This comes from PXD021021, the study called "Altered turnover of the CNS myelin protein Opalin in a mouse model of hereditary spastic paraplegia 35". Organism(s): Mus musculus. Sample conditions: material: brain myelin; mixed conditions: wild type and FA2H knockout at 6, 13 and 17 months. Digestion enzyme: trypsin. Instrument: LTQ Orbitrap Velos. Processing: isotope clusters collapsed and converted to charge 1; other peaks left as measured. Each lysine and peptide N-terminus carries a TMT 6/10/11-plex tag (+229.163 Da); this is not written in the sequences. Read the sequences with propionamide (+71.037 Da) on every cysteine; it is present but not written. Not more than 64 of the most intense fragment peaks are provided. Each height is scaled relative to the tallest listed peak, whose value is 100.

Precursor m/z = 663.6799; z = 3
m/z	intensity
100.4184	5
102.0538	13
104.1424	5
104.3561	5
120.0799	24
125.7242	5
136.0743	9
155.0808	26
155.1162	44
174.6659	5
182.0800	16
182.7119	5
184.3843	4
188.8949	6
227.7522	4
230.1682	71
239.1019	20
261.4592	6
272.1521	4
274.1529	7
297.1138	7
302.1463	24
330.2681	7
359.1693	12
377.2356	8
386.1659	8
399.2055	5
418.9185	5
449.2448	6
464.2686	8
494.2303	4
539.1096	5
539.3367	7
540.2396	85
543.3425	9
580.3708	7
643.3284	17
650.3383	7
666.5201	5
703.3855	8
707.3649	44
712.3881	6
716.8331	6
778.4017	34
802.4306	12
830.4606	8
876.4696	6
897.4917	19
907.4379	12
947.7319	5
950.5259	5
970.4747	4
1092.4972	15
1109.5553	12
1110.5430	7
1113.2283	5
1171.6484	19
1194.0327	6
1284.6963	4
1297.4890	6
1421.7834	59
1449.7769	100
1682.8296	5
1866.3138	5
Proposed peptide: FSWGAEGQKPGFGY
Reliability: firm, 99%
Molecular formula: C89[13C]8H135N19[15N]2O24; Calculated monoisotopic mass: 1988.0198 Da; Error: -1.0 ppm; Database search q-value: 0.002; Observed mass: 1988.018 Da; Termini: one end was not made by the enzyme
Fragment ions:
- 182.0800: y1+
- 239.1019: y2+
- 386.1659: y3+
- 540.2396: y5+
- 897.4917: y6+
- 449.2448: y6++
- 377.2356: b1+
- 464.2686: b2+
- 650.3383: b3+
- 707.3649: b4+
- 778.4017: b5+
- 907.4379: b6+
- 1449.7769: b9+
- 802.4306: b11++
- 1421.7834: a9+
- 155.0808: int. PG
- 302.1463: int. PGF
- 359.1693: int. PGFG
- 543.3425: int. GQK
- 102.0538: imm E
- 120.0799: imm F
- 136.0743: imm Y
- 230.1682: cleaved tag